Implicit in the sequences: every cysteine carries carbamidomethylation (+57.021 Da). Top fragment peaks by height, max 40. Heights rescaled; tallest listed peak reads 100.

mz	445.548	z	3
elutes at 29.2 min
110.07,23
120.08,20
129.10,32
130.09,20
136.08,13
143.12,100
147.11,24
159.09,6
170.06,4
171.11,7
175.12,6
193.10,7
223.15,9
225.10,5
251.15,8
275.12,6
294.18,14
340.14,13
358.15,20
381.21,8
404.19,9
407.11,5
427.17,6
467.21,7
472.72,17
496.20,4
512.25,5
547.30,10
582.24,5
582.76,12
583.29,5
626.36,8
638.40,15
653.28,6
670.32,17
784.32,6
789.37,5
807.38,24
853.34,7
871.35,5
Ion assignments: 147.11 = y1 +K, 294.18 = y2 +F, 381.21 = y3 +S, 512.25 = y4 +M, 583.29 = y5 +A, 670.32 = y6 +S, 807.38 = y7 +H, 404.19 = y7^2, 472.72 = y8^2 +H, 582.76 = y10^2 +GY, 171.11 = b2 +GI, 129.10 = y1-18, 130.09 = y1-17, 789.37 = y7-18, 143.12 = a2, 225.10 = int. HS, 275.12 = int. HH, 358.15 = int. GYH, 427.17 = int. HSAM, 110.07 = imm H, 120.08 = imm F, 136.08 = imm Y
First choice: GIGYHHSAMSFK
Probability correct: 0.99
Mods: none
Molecular formula: C60H87N17O16S
Calculated monoisotopic mass: 1333.6237 Da
Cleavages seen: 9 of 11
Protein match: Probable ATP-dependent RNA helicase DDX60 (DDX60, Q8IY21)
Protein positions: 1260-1271
Taxon: Homo sapiens
Residues whose order the peaks leave open: G1-I2, G3-Y4

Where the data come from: Sample species: Homo sapiens. Recorded for this sample: clinical group: histologically normal; time: adult; material: CD8+ T cells; extract: basic reversed-phase peptide fractionation; method: basic reversed-phase fractionation, LTQ Orbitrap Elite; fraction: 14. Protease used: trypsin. Fragmentation: HCD.